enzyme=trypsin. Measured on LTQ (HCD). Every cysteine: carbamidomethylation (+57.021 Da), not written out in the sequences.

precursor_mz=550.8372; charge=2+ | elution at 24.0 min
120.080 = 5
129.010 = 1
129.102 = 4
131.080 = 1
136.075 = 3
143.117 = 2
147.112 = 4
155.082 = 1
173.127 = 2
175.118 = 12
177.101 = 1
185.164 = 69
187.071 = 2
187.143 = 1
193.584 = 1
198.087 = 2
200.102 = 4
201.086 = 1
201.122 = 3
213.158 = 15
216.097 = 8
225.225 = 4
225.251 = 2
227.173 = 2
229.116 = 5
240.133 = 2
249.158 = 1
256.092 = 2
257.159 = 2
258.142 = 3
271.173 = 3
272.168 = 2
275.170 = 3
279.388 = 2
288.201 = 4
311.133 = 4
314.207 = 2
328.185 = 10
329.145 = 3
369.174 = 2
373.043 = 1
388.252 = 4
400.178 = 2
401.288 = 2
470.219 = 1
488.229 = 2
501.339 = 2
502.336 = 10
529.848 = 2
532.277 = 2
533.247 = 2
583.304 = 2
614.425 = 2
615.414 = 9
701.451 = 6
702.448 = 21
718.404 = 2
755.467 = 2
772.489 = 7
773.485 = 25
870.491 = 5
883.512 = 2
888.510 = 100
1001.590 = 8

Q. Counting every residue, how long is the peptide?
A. It contains 10 residues.

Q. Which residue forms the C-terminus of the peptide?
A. Arginine, i.e. R.

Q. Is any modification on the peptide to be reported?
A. The answer is no.

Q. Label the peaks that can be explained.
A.
173.127 → int SL-CO
175.118 → y1
185.164 → a2
187.071 → int DA
201.122 → int SL
213.158 → b2
227.173 → int LI
229.116 → int ID
271.173 → y2-NH3
288.201 → y2
328.185 → b3
401.288 → y3
502.336 → y4
615.414 → y5
702.448 → y6
755.467 → y7-H2O
773.485 → y7
870.491 → y8-H2O
888.510 → y8
1001.590 → y9

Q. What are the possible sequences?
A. VIDASLTLIR
Conf.: firm, 99%
Could also be: none

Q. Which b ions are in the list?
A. b2 and b3.

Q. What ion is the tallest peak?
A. m/z 888.510, ion y8, the last 8 residues (DASLTLIR), charge 1+.

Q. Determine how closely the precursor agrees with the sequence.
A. Theoretical m/z 550.8373; mass error -0.2 ppm.

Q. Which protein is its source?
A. Arginase 2, chloroplastic/mitochondrial (ARGAH2, Q9ZPF5), residues 38 to 47; number of other genes with the same peptide: 4.